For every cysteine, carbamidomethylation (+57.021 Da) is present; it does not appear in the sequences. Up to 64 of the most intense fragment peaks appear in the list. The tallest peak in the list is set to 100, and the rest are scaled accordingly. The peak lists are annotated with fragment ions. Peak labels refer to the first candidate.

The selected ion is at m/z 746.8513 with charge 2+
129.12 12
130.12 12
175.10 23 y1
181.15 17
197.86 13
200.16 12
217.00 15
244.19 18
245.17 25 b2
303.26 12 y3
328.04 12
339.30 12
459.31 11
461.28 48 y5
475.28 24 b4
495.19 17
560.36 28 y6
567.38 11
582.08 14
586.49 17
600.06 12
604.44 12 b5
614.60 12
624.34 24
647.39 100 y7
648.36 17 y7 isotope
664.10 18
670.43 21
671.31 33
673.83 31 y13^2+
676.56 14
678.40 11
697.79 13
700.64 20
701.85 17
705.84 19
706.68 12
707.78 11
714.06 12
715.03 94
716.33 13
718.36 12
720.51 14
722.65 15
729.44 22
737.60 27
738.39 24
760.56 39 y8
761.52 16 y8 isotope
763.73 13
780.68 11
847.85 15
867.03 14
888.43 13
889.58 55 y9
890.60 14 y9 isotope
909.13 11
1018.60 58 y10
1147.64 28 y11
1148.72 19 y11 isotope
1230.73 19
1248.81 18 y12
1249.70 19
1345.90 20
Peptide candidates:
#1 M(ox)PTEEEISVSAAGR [99%]
PTMs: oxidation on M1
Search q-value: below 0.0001
Protein match: Tsp1 domain TSP12 (Precursor),related protein (TGME49_279420, S8G720)
Protein's organism: Toxoplasma gondii
Measured neutral mass: 1491.688 Da

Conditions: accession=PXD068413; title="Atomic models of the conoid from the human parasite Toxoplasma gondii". The sample was prepared from Toxoplasma gondii. Protease for the digest: trypsin. Instrument: Orbitrap Eclipse. MS2 resolution: low (0.5 m/z tolerance).